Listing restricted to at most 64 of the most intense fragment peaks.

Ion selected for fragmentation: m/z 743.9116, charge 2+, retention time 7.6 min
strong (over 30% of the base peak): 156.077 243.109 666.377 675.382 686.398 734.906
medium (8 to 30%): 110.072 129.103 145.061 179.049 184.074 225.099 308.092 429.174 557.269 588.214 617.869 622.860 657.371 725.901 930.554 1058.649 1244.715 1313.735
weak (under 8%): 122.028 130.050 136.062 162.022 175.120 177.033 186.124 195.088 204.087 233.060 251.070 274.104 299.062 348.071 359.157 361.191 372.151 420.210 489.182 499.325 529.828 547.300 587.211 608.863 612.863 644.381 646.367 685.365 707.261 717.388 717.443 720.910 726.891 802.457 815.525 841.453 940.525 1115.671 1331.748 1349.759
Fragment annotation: y1 = 156.077, y2 = 243.109, y3 = 372.151, y4 = 429.174, y5 = 557.269, y6 = 685.365, y8 = 841.453, y9 = 940.525, y11^2 = 612.863, y12^2 = 686.398, b4 = 547.300, b5 = 646.367, b7 = 802.457, b8 = 930.554, b9 = 1058.649, b9^2 = 529.828, b10 = 1115.671, b11 = 1244.715, b11^2 = 622.860, b12 = 1331.748, b12^2 = 666.377, y2-H2O = 225.099, b12-H2O = 1313.735, b12-H2O^2 = 657.371, precursor-H2O^2 = 734.906, internal-GK = 186.124, internal-GES = 274.104, imm. H = 110.072
Top hit: DFKRVVGKKGESH
Reliability: secure, 99%
Lower-ranked matches: n/a
PTMs: none | Chemical formula: C65H107N21O19 | Calculated mass: 1485.8052 Da | Precursor mass error: +2.3 ppm | Intensity explained: 62% | From protein: Thioredoxin-like protein 1 (Txnl1, Q8CDN6) | Protein positions: 277-289 | Order not shown by the fragments: K3-R4, V6-G7

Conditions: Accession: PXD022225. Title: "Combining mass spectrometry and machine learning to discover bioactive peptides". Source species: Mus musculus. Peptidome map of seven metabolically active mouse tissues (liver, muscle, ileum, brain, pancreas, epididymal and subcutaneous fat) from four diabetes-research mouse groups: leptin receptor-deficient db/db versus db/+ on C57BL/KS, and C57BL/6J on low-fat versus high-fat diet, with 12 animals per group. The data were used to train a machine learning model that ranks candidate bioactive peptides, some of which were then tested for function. Experimental condition: material: liver; strain: C57BL/KS; genotype: Lepr db/+; health: lean control; time: age 15 weeks. Was there a digestion step? No, the peptides were measured without protease treatment. How were the ions fragmented? By HCD.